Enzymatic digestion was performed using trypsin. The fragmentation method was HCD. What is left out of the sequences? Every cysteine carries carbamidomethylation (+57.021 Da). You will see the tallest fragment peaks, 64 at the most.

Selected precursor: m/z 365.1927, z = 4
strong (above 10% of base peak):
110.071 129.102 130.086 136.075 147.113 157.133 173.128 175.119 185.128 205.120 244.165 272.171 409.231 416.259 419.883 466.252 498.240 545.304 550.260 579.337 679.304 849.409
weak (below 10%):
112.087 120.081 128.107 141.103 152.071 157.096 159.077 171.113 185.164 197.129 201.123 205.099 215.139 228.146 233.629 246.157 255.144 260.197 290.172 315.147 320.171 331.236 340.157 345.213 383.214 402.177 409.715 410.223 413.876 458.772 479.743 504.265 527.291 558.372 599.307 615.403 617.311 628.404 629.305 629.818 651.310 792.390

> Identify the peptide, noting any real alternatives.
SLYRTEELGHPR [0.99]

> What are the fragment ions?
175.119 y1, 272.171 y2, 409.231 y3, 205.120 y3^2, 466.252 y4, 233.629 y4^2, 579.337 y5, 290.172 y5^2, 419.883 y10^3, 201.123 b2, 255.144 y2-NH3, 173.128 a2, 171.113 LG internal, 320.171 YR internal, 550.260 YRTE internal, 110.071 Imm-H, 112.087 Imm-R-NH3, 136.075 Imm-Y

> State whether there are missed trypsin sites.
1: after R4.